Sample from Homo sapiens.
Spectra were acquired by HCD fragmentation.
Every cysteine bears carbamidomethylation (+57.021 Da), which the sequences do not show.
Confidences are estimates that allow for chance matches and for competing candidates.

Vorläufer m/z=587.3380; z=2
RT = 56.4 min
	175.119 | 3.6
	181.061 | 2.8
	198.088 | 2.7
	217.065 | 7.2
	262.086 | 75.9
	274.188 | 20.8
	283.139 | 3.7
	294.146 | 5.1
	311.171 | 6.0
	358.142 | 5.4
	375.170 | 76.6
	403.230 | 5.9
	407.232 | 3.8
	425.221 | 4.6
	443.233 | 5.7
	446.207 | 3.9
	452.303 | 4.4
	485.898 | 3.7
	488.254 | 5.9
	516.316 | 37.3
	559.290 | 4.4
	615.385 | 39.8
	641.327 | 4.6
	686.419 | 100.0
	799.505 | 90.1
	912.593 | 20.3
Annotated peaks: 175.119 = y1+, 198.088 = b2-CH4SO+, 262.086 = b2+, 274.188 = y2+, 311.171 = b3-CH4SO+, 358.142 = b3-NH3+, 375.170 = b3+, 403.230 = y3+, 488.254 = b4+, 516.316 = y4+, 559.290 = b5+, 615.385 = y5+, 641.327 = b6-NH3+, 686.419 = y6+, 799.505 = y7+, 912.593 = y8+
Likeliest peptide: M(ox)NLLAVLEVR (prob. 99%)
Protein: Carbohydrate sulfotransferase 15 (CHST15, Q7LFX5)
Position in protein: 52-61
Taxon: Homo sapiens
Observed mass: 1172.661 Da
Order taken from the database: M1-N2